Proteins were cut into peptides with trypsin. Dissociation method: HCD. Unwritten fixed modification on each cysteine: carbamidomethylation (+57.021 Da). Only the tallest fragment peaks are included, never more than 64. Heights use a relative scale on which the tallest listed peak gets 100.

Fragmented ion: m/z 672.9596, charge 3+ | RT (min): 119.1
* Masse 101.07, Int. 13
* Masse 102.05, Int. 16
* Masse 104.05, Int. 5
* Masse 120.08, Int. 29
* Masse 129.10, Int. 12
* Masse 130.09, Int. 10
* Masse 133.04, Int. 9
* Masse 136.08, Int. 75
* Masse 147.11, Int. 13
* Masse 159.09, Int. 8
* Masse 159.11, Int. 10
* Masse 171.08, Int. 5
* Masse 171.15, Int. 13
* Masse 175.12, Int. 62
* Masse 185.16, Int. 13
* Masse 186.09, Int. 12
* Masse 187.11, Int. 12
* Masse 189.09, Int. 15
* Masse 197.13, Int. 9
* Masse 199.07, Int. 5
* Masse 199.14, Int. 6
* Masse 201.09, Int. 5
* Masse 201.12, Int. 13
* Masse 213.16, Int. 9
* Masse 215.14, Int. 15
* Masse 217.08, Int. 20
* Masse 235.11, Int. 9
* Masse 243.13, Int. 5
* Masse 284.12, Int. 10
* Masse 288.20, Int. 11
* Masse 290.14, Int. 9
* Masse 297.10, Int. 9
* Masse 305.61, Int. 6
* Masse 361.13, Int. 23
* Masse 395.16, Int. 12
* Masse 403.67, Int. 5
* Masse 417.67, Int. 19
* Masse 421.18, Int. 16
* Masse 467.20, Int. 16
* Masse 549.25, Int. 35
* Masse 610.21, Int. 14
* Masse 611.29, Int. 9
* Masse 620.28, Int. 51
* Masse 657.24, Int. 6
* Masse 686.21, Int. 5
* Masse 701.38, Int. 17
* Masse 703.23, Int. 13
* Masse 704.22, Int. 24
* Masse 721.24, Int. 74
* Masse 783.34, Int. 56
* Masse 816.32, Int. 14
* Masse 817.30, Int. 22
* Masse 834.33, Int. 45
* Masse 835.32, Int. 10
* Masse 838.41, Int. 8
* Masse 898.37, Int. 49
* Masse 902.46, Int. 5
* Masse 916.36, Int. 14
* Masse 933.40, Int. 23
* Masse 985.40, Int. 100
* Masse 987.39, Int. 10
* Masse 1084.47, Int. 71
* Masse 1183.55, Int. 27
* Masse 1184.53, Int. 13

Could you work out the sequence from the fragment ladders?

The precursor ion (m/z 672.9596, charge 3+) has a neutral mass of 2015.857 Da.

y fragments, read from the C-terminus, starting with one water and one proton (19.018):
y1 175.12: +156.10 = R
y2 290.14: +115.02 = D
y3 421.18: +131.04 = M
y4 549.25: +128.07 = Q
y5 620.28: +71.03 = A
y6 783.34: +163.06 = Y
y7 898.37: +115.03 = D
y8 985.40: +87.03 = S
y9 1084.47: +99.07 = V
y10 1183.55: +99.08 = V
Interval from the last y ion to the full peptide (MH+): 833.31 = residues not identified by this step

The b series is read from the N-terminus and starts from a proton (1.007):
b2 217.08: +216.07 = a gap consistent with D + T, or E + S
b ion 721.24: +504.16 = residues not identified by this step
b ion 834.33: +113.09 = L/I
b ion 933.40: +99.07 = V

So far the sequence reads [216.07 Da][504.16 Da]LVVSDYAQMDR, with masses in place of the unread parts. Leu and Ile weigh the same, so both are written L.

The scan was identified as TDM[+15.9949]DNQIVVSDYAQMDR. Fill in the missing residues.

216.07 Da is TD, whose residues add up to 216.075.
504.16 Da is M[+15.9949]DNQ, whose residues add up to 504.164.
Whole peptide: calculated 2015.856 Da, measured 2015.857.

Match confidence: very strong, 99%
Fragment assignments:
175.12	y1
290.14	y2
421.18	y3
549.25	y4
620.28	y5
783.34	y6
898.37	y7
985.40	y8
1084.47	y9
1183.55	y10
217.08	b2
721.24	b6
834.33	b7
933.40	b8
199.07	b2-18
703.23	b6-18
704.22	b6-17
816.32	b7-18
817.30	b7-17
916.36	b8-17
189.09	a2
159.11	internal-VS-28
171.15	internal-VV-28
185.16	internal-IV-28
187.11	internal-VS
199.14	internal-VV
213.16	internal-IV
235.11	internal-YA
101.07	immonium Q
104.05	immonium M
136.08	immonium Y